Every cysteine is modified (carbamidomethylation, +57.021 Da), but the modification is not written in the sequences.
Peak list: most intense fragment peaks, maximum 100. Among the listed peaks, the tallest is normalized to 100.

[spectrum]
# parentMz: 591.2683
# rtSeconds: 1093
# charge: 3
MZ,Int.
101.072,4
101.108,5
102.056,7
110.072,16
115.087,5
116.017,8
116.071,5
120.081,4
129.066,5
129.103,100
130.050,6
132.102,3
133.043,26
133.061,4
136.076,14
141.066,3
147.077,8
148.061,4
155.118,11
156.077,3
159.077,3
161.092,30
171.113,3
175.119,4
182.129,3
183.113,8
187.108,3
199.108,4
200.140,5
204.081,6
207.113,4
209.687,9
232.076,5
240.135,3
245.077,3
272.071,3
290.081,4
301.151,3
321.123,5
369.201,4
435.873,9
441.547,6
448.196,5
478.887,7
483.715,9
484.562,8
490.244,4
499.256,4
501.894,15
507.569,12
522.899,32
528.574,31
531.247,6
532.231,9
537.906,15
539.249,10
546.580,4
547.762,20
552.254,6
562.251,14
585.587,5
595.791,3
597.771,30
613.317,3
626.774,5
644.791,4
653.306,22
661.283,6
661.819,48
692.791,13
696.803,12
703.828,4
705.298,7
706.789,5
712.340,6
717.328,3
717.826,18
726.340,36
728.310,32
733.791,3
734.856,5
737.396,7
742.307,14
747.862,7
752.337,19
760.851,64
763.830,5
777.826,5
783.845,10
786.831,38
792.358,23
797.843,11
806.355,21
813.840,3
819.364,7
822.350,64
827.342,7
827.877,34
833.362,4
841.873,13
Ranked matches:
#1 KAYGSRCRDIDECAA, probability 99%
Mods: only the fixed ones
Calculated mass: 1770.7778 Da
Precursor mass error: +3.0 ppm
Share of listed intensity explained: 36%
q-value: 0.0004
Order taken from the database: G4-R8, I10-D11
Fragment assignments: 161.092 y2, 321.123 y3, 705.298 y12 2+, 786.831 y13 2+, 822.350 y14 2+, 200.140 b2, 490.244 b8 2+, 547.762 b9 2+, 661.819 b11 2+, 726.340 b12 2+, 806.355 b13 2+, 841.873 b14 2+, 777.826 y13-H2O 2+, 813.840 y14-NH3 2+, 182.129 b2-H2O, 183.113 b2-NH3, 539.249 b9-NH3 2+, 595.791 b10-NH3 2+, 653.306 b11-NH3 2+, 717.328 b12-H2O 2+, 717.826 b12-NH3 2+, 797.843 b13-NH3 2+, 833.362 b14-NH3 2+, 101.108 a1, 585.587 prec-NH3 3+, 102.056 E immonium, 133.043 C(cam) immonium, 136.076 Y immonium

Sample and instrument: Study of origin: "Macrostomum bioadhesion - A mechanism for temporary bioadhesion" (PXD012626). Sample source (organism): Macrostomum lignano. Sample details: strain: DV1; material: tail tissue; extract: deglycosylated. Proteins were digested with Lys-N. The spectra come from Q Exactive, and fragmentation was by HCD.